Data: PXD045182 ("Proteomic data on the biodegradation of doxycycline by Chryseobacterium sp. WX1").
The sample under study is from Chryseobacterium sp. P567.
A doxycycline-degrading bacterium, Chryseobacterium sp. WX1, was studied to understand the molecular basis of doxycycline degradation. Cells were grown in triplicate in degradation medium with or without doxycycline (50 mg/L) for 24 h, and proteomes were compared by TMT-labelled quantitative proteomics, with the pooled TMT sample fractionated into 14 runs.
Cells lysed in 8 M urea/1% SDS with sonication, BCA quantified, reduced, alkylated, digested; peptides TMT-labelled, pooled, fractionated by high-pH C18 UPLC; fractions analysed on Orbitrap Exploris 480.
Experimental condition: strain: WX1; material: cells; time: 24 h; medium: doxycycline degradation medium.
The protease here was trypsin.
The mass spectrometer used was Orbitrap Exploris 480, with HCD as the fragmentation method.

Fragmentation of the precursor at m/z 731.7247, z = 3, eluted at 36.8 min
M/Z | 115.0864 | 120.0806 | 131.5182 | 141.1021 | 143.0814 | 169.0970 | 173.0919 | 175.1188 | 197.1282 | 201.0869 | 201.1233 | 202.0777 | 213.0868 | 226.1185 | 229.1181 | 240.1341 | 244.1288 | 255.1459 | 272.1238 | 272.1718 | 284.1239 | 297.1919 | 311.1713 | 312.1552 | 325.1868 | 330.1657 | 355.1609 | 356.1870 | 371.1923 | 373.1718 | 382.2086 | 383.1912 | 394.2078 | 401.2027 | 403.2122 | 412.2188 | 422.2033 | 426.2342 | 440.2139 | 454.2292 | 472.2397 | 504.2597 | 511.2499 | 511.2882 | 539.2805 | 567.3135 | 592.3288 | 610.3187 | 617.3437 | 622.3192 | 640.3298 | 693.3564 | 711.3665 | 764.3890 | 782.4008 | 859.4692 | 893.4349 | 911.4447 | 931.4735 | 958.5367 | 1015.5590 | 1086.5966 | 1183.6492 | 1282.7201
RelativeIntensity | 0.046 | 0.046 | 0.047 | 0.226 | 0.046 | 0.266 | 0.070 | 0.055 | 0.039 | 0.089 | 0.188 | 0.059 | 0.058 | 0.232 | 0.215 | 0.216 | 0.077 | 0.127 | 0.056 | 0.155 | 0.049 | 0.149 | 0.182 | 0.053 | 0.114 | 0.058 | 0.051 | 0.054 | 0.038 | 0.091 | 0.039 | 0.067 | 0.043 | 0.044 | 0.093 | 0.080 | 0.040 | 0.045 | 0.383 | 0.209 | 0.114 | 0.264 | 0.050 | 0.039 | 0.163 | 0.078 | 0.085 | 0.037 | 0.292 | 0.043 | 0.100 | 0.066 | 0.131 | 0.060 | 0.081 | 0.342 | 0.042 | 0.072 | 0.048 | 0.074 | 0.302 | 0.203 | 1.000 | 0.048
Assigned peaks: y1+ +R 175.1188 | y2+ +P 272.1718 | y3+ +M 403.2122 | y4+ +T 504.2597 | y5+ +I 617.3437 | y7+ +EI 859.4692 | y8+ +V 958.5367 | y9+ +G 1015.5590 | y10+ +A 1086.5966 | y11+ +P 1183.6492 | y11++ 592.3288 | y12+ +V 1282.7201 | b2+ +AE 201.0869 | b4+ +TV 401.2027 | b5+ +A 472.2397 | b7+ +PA 640.3298 | b8+ +A 711.3665 | b9+ +A 782.4008 | b10+ +E 911.4447 | y2-NH3+ 255.1459 | b3-H2O+ 284.1239 | b4-H2O+ 383.1912 | b5-H2O+ 454.2292 | b7-H2O+ 622.3192 | b8-H2O+ 693.3564 | b9-H2O+ 764.3890 | b10-H2O+ 893.4349 | a2+ 173.0919 | internal AA-CO 115.0864 | internal AP-CO 141.1021 | internal AA 143.0814 | internal AP 169.0970 | internal VP 197.1282 | internal TV 201.1233 | internal PAG 226.1185 | internal EV 229.1181 | internal APA 240.1341 | internal AAE 272.1238 | internal APAA 311.1713 | internal ETV-H2O 312.1552 | internal VPAG 325.1868 | internal ETV 330.1657 | internal AAEV 371.1923 | internal PAAAE 440.2139 | internal PAAAEV 539.2805 | internal PAGVEI 567.3135
Best candidate: AETVAPAAAEVPAGVEIITMPR
Chance of being right: 0.99
Theoretical neutral mass: 2192.1511 Da
Intensity explained: 87%
Bonds covered: 17 of 21
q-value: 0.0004
From protein: Dihydrolipoamide acetyltransferase component of pyruvate dehydrogenase complex (EU348_21620, A0A411DTF4)
Protein positions: 108-129
Observed mass: 2192.152 Da
Order taken from the database: A1-E2, T3-V4, P6-A7, E16-I17